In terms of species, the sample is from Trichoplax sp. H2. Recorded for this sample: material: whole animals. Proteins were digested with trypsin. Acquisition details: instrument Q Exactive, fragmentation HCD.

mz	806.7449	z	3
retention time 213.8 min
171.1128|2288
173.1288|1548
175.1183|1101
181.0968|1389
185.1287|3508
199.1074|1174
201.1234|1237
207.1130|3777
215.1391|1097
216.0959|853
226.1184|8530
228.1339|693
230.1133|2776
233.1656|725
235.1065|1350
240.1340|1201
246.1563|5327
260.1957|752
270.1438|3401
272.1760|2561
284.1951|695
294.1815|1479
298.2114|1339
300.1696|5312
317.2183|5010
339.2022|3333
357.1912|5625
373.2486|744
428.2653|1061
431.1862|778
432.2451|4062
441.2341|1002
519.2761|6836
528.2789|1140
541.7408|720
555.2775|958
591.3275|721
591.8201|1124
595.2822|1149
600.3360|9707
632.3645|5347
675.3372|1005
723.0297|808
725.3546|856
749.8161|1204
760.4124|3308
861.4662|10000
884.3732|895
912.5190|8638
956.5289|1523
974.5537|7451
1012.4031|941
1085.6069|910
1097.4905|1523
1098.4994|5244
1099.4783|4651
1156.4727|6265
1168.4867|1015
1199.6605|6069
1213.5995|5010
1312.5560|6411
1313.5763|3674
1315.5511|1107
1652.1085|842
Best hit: YAPTIENSTQNPQLTQLSN(+0.98)GIK
Assignment confidence: 99%
Modified residues: deamidation on N19
Chemical formula: C104H168N28O38
Monoisotopic mass: 2417.2074 Da
Explained intensity: 43%
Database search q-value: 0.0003
Source protein: Mitochondrial-processing peptidase subunit alpha (TRIADDRAFT_21554, B3RNV1)
Stretches of unproven order: Y1-A2, P3-E6, N7-N11, P12-Q13, I21-K22
Interpreted peaks: a2 = 207.11, b2 = 235.11, y2 = 260.20, int(APT) = 270.14, y3 = 317.22, int(PQL) = 339.20, int(NSTQ) = 431.19, y4 = 432.25, int(PTIE) = 441.23, y5 = 519.28, b5-H2O = 528.28, int(PTIEN) = 555.28, y11-H2O++ = 591.33, y11-NH3++ = 591.82, y11++ = 600.34, y6 = 632.36, b6 = 675.34, y7 = 760.41, y8 = 861.47, y9-H2O = 956.53, y9 = 974.55, y11 = 1199.66